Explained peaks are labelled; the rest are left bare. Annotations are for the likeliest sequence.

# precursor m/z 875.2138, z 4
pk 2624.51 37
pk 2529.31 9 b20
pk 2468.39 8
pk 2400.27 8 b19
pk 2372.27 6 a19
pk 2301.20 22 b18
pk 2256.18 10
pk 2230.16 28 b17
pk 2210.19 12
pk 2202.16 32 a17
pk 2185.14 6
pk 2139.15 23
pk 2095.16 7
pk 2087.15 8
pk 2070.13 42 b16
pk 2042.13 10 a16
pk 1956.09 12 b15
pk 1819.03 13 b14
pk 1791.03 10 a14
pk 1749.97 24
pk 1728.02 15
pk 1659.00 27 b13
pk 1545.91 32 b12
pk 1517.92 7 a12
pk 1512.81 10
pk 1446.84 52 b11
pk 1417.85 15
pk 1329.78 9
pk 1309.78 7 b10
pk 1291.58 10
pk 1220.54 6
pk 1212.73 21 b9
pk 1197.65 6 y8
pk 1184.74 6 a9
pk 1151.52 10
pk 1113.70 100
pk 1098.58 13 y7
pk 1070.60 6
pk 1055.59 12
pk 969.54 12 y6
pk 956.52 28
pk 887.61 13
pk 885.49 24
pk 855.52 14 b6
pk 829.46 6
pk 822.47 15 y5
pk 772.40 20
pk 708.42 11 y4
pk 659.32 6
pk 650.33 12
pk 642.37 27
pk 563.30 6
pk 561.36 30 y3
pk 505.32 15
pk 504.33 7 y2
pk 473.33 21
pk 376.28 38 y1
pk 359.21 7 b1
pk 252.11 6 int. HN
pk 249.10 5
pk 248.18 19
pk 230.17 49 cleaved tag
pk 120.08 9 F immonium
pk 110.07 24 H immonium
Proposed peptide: (+229.16)-EVLAGRPLFPHVLC(+57.02)HNC(+57.02)AVEFNFGQK(+229.16)
How sure: confident
Mods: a TMT 6/10/11-plex tag on the N-terminus, carbamidomethylation on C14, carbamidomethylation on C17 and a TMT 6/10/11-plex tag on K26
Elemental formula: C153[13C]8H247N41[15N]2O40S2
Explained intensity: 53%
Cleavages seen: 19 of 25
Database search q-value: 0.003
Source protein: Heterogeneous nuclear ribonucleoprotein U (HNRNPU, Q00839)
Protein positions: 437-462
Protein's organism: Homo sapiens
Observed mass: 3496.826 Da
Residues the ladder does not order: V2-R6, P7-F9

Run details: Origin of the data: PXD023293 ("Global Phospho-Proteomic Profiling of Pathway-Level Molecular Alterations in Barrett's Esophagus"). Source species: Homo sapiens. The proteins underwent trypsin digestion. MS instrument: Q Exactive HF-X. Processing: isotope clusters collapsed and converted to charge 1; other peaks left as measured.